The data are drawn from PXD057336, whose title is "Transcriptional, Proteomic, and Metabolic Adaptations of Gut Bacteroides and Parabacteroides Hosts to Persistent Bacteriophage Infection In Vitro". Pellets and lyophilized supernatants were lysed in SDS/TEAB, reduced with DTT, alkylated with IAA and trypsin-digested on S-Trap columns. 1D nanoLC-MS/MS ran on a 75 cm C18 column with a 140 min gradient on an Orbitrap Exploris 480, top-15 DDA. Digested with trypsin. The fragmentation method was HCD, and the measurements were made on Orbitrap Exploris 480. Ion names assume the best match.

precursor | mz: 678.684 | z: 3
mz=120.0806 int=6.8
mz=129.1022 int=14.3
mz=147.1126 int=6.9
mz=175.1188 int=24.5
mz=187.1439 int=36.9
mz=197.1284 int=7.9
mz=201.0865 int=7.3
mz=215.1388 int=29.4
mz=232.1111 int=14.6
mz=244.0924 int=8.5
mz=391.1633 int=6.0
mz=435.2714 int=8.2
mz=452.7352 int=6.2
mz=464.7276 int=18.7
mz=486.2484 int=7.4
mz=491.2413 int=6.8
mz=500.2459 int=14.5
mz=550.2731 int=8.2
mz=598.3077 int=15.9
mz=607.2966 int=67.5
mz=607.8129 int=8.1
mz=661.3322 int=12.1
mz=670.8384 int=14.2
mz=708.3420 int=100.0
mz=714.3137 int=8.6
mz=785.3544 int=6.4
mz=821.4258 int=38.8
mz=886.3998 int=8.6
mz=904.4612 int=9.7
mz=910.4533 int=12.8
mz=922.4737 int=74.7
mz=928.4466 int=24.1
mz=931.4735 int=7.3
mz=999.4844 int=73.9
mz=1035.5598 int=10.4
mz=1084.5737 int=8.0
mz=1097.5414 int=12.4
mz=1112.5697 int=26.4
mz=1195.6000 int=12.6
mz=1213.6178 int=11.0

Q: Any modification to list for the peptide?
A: Modifications to report: none.

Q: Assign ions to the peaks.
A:
ion	m/z
y1	175.12
y4	550.27
y5	607.30
y6	708.34
y7	821.43
y8	922.47
y9	1035.56
y16^2+	910.45
b2	215.14
b8	928.45
b8^2+	464.73
b9	999.48
b9^2+	500.25
b10	1112.57
b11	1213.62
y8-H2O	904.46
y8-H2O^2+	452.74
b2-H2O	197.13
b9-H2O^2+	491.24
b11-H2O	1195.60
b11-H2O^2+	598.31
a2	187.14
a10	1084.57
imm F	120.08

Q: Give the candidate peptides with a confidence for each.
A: LTVDRNNDAITLTGNNFR (firm, 99%)